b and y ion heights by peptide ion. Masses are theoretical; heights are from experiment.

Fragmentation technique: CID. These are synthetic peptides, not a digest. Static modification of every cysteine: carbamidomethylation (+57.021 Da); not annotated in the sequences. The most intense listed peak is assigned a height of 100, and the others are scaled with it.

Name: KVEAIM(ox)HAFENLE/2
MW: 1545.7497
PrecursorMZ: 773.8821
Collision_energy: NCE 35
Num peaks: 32
228.171 1 b_2
261.145 3 y_2
357.213 3 b_3
375.187 2 y_3
413.218 2 b_7(2+)
428.250 1 b_4
430.201 1 y_7(2+)
448.737 1 b_8(2+)
504.230 7 y_4
522.271 2 b_9(2+)
541.334 6 b_5
560.261 1 y_9(2+)
586.792 6 b_10(2+)
643.814 39 b_11(2+)
651.298 5 y_5
660.300 2 y_11(2+)
688.370 5 b_6
700.356 100 b_12(2+)
709.835 7 y_12(2+)
722.336 2 y_6
825.429 4 b_7
859.394 8 y_7
896.466 8 b_8
1006.430 8 y_8
1043.534 13 b_9
1119.514 4 y_9
1172.577 10 b_10
1190.551 3 y_10
1286.620 3 b_11
1319.594 4 y_11
1399.704 1 b_12
1418.662 2 y_12

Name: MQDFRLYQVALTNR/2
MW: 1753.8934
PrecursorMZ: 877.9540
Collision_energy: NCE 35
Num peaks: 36
260.106 1 b_2
289.162 1 y_2
375.133 1 b_3
390.210 1 y_3
401.233 1 y_7(2+)
477.729 1 b_7(2+)
482.764 1 y_8(2+)
503.294 1 y_4
522.202 1 b_4
539.306 1 y_9(2+)
541.758 1 b_8(2+)
574.331 4 y_5
591.292 1 b_9(2+)
617.357 1 y_10(2+)
626.811 1 b_10(2+)
673.399 4 y_6
678.303 2 b_5
683.353 2 b_11(2+)
690.891 100 y_11(2+)
733.877 1 b_12(2+)
791.387 1 b_6
801.458 4 y_7
812.434 1 y_13(2+)
954.450 1 b_7
964.521 7 y_8
1077.605 9 y_9
1082.509 2 b_8
1181.577 3 b_9
1233.706 1 y_10
1252.614 4 b_10
1365.698 3 b_11
1380.775 1 y_11
1466.746 1 b_12
1495.802 1 y_12
1580.789 3 b_13
1623.860 1 y_13

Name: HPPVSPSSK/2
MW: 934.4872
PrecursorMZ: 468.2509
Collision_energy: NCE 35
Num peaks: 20
147.113 4 y_1
209.618 1 y_4(2+)
216.124 3 b_4(2+)
234.145 6 y_2
235.119 12 b_2
253.134 2 y_5(2+)
308.166 6 b_6(2+)
332.172 7 b_3
351.195 2 y_7(2+)
395.198 6 b_8(2+)
399.721 100 y_8(2+)
418.230 10 y_4
431.240 17 b_4
505.262 15 y_5
518.272 17 b_5
615.325 3 b_6
701.383 17 y_7
702.357 7 b_7
789.389 5 b_8
798.436 11 y_8

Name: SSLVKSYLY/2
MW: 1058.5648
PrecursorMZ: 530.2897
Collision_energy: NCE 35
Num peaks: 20
175.071 3 b_2
182.081 28 y_1
288.155 6 b_3
295.165 7 y_2
383.211 1 b_7(2+)
386.716 1 y_6(2+)
387.224 12 b_4
439.753 5 b_8(2+)
443.258 15 y_7(2+)
458.229 1 y_3
486.774 1 y_8(2+)
515.319 3 b_5
545.261 2 y_4
602.351 2 b_6
673.356 22 y_5
765.414 9 b_7
772.424 23 y_6
878.498 100 b_8
885.508 16 y_7
972.540 1 y_8

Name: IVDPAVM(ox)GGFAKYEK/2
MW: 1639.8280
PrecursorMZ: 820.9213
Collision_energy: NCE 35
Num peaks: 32
276.155 1 y_2
328.187 1 b_3
425.239 1 b_4
439.219 3 y_3
496.277 1 b_5
523.752 1 y_9(2+)
567.314 1 y_4
573.287 2 y_10(2+)
595.345 3 b_6
608.805 1 y_11(2+)
638.351 1 y_5
657.332 100 y_12(2+)
683.347 8 b_13(2+)
714.845 19 y_13(2+)
742.380 2 b_7
747.869 2 b_14(2+)
764.379 3 y_14(2+)
785.419 2 y_6
799.402 2 b_8
842.441 1 y_7
856.423 1 b_9
899.462 5 y_8
1003.492 1 b_10
1046.498 7 y_9
1074.529 1 b_11
1145.566 2 y_10
1202.624 1 b_12
1216.603 1 y_11
1313.656 3 y_12
1365.687 1 b_13
1428.683 1 y_13
1494.730 2 b_14

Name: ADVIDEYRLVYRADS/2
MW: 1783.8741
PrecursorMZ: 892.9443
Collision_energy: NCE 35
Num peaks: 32
286.140 1 b_3
399.224 1 b_4
412.219 1 y_7(2+)
448.215 1 y_4
490.270 1 y_8(2+)
514.251 1 b_5
538.275 1 b_9(2+)
571.801 8 y_9(2+)
587.809 1 b_10(2+)
611.278 3 y_5
636.323 29 y_10(2+)
643.293 1 b_6
669.340 1 b_11(2+)
693.836 1 y_11(2+)
710.347 2 y_6
747.391 32 b_12(2+)
750.378 1 y_12(2+)
782.910 2 b_13(2+)
799.912 100 y_13(2+)
806.357 2 b_7
823.431 4 y_7
840.423 93 b_14(2+)
857.426 3 y_14(2+)
962.458 3 b_8
979.532 1 y_8
1075.542 1 b_9
1142.595 1 y_9
1174.610 4 b_10
1271.638 1 y_10
1337.674 2 b_11
1386.665 1 y_11
1493.775 1 b_12

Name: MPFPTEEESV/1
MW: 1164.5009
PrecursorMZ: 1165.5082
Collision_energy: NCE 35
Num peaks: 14
334.161 1 y_3
376.169 4 b_3
463.203 1 y_4
473.222 1 b_4
574.269 6 b_5
592.246 2 y_5
693.294 2 y_6
703.312 16 b_6
790.346 100 y_7
832.355 18 b_7
937.415 39 y_8
961.397 49 b_8
1034.468 14 y_9
1048.429 21 b_9

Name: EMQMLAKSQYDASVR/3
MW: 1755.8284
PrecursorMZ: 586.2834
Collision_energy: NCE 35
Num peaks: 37
175.119 1 y_1
181.113 1 y_3(2+)
261.090 2 b_2
274.145 1 y_5(2+)
274.187 1 y_2
355.677 5 y_6(2+)
361.219 5 y_3
389.149 3 b_3
416.706 1 b_7(2+)
419.706 2 y_7(2+)
432.257 10 y_4
460.222 1 b_8(2+)
463.222 5 y_8(2+)
520.189 2 b_4
524.252 4 b_9(2+)
527.270 42 y_9(2+)
547.283 17 y_5
562.788 100 y_10(2+)
605.783 2 b_10(2+)
619.330 49 y_11(2+)
633.273 4 b_5
663.297 2 b_11(2+)
684.851 38 y_12(2+)
698.815 1 b_12(2+)
704.311 3 b_6
710.347 18 y_6
742.331 1 b_13(2+)
748.880 24 y_13(2+)
791.866 2 b_14(2+)
814.400 2 y_14(2+)
832.406 1 b_7
838.405 1 y_7
919.438 1 b_8
925.437 3 y_8
1047.496 1 b_9
1053.532 1 y_9
1124.569 1 y_10